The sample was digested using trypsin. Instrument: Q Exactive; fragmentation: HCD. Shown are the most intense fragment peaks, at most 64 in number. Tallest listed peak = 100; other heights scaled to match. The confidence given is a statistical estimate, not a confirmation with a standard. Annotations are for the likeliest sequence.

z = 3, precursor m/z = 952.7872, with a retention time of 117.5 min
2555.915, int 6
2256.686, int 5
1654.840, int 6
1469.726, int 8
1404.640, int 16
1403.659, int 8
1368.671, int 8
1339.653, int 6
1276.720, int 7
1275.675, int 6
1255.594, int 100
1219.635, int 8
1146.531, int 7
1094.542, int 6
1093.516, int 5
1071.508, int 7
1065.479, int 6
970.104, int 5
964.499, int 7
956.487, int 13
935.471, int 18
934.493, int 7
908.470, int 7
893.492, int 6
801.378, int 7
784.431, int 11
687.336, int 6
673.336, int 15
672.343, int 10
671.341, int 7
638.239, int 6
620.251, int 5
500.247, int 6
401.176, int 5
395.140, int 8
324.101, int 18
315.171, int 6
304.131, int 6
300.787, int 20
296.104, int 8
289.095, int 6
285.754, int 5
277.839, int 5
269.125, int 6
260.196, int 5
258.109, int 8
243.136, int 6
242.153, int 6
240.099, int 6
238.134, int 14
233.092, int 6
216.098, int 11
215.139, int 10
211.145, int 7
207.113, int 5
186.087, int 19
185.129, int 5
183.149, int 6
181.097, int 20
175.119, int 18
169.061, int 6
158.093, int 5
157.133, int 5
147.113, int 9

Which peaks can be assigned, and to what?
y1	175.119
y5	671.341
y6	784.431
y8	956.487
y9	1071.508
y11	1255.594
y12	1368.671
y13	1469.726
b2	324.101
b3	395.140
b5	638.239
b9	1065.479
b14^2	801.378
b20^2	1093.516
y1-NH3	158.093
a2	296.104
int C[Carbamidomethyl]AG	289.095

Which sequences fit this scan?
{"YC[Carbamidomethyl]AGWADKIHGQTIPSDGDIFTFTR": "99%"}